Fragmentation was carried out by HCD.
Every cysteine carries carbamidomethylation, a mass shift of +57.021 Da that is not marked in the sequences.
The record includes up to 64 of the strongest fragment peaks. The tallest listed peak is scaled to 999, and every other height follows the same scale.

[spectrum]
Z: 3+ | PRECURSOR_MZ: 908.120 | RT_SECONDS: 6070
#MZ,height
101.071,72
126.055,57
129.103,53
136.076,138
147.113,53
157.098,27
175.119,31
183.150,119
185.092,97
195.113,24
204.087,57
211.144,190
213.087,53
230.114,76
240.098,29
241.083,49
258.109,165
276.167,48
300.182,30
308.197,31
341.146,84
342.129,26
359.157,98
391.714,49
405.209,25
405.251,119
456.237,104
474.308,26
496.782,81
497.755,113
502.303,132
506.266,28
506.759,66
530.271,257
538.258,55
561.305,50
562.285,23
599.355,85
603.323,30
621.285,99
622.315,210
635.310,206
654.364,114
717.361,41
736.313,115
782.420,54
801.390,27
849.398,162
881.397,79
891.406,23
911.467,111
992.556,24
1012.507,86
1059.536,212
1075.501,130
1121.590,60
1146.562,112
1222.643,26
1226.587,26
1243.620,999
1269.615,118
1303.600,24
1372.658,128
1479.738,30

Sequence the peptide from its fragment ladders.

The 3+ precursor ion, m/z 908.120, has neutral mass 2721.338 Da.

y ions: C-terminus first, starting mass water plus a proton (19.018):
y1 175.119: +156.101 = R
y2 276.167: +101.048 = T
y3 405.209: +129.042 = E
y5 621.285: +216.076 = a gap (could be D + T, or E + S, in either order)
y6 736.313: +115.028 = D
y7 849.398: +113.085 = L/I
y9 1059.536: +210.138 = a gap (could be L/I + P, in either order)
y10 1146.562: +87.026 = S
y11 1243.620: +97.058 = P
y12 1372.658: +129.038 = E
Gap from the last y ion to MH+: 1349.69 = a gap, left open

We read the b series from the N-terminus, starting from a proton (1.007):
b2 211.144: +210.137 = a gap (could be L/I + P, in either order)
b3 308.197: +97.053 = P
b4 405.251: +97.054 = P
b5 502.303: +97.052 = P
b6 599.355: +97.052 = P
b ion 992.556: +393.201 = a gap, left open
b ion 1121.590: +129.034 = E
b ion 1222.643: +101.053 = T
b ion 1479.738: +257.095 = a gap (could be C(+57.02) + P, or E + Q, in either order)

From b 1222.643, y 1372.658 and the neutral mass: 128.05 = Q

What the steps support is <gap 210.137>PPPP<gap 393.201>ETQEPS<gap 210.138>LD<gap 216.076>ETR; they leave the rest open. L stands for leucine or isoleucine, which have the same mass.

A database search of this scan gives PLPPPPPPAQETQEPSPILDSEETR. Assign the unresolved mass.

PL weighs 210.137, for the gap of 210.137.
PPAQ weighs 393.201, for the gap of 393.201.
PI weighs 210.137, for the gap of 210.138.
SE weighs 216.075, for the gap of 216.076.
Total: 2721.350 Da calculated, 2721.338 Da from the precursor.

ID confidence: firm, 99%
Peak assignments: y11 (1243.620), y9++ (530.271), y9 (1059.536), y11++ (622.315), b2 (211.144), internal-QE (258.109), y7 (849.398), b5 (502.303), y12 (1372.658), a2 (183.150), b4 (405.251), y6 (736.313), y10 (1146.562), y5 (621.285), internal-QET (359.157), internal-PS (185.092), b6 (599.355), internal-QET-H2O (341.146), internal-TQ (230.114), immonium Q (101.071), b11 (1121.590), y2 (276.167), y1 (175.119), b3 (308.197), b14 (1479.738), internal-QE-H2O (240.098), internal-PS-CO (157.098), y14++ (801.390), y11-NH3 (1226.587), a5 (474.308), b12 (1222.643), y3 (405.209), internal-PP (195.113), b10 (992.556)